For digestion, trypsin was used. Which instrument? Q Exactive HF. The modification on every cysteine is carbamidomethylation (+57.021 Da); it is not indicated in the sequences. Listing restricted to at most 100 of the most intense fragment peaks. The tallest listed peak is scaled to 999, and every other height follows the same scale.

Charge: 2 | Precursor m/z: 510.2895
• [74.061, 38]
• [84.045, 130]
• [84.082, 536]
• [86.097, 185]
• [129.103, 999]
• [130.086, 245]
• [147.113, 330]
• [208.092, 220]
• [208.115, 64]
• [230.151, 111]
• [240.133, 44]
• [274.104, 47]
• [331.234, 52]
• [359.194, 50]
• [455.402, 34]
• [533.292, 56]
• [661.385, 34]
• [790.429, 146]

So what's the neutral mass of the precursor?
1018.564 Da; that is (m/z − 1.00728) times 2.

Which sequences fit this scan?
TKEKSDAIK, probability 99%

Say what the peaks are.
74.061 is a_1, 84.045 is E-18 immonium, 84.082 is K-17 immonium, 86.097 is L/I immonium, 129.103 is y_1-18, 130.086 is y_1-17, 147.113 is y_1, 230.151 is b_2, 274.104 is internal SDA, 331.234 is y_3, 359.194 is b_3, 533.292 is y_5, 661.385 is y_6, 790.429 is y_7

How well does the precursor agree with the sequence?
The calculated m/z comes out at 510.2902, for an error of -1.4 ppm.